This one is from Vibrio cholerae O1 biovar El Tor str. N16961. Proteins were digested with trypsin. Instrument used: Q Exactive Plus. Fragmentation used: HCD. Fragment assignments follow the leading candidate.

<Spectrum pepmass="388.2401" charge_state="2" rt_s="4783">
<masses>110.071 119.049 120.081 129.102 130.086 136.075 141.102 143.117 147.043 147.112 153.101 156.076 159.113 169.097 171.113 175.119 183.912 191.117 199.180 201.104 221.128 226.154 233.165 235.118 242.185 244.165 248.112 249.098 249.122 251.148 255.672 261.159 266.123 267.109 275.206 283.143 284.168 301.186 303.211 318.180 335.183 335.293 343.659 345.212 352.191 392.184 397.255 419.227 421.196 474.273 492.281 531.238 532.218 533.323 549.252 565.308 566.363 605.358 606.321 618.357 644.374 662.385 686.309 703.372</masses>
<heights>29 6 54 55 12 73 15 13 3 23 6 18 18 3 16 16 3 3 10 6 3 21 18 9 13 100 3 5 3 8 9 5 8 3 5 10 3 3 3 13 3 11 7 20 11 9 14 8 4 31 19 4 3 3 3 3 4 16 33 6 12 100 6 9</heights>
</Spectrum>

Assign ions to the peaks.
y1 147.11, y2 244.17, y3 345.21, y4 492.28, y5 605.36, y6 662.39, b2 171.11, y1-18 129.10, y1-17 130.09, y2-18 226.15, y4-18 474.27, y6-18 644.37, b2-18 153.10, a2 143.12, internal FT-28 221.13, internal IF-28 233.17, internal FT 249.12, internal IF 261.16, internal GIF 318.18, internal GIFT 419.23, imm. F 120.08

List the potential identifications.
{"LGIFTPK": "99%"}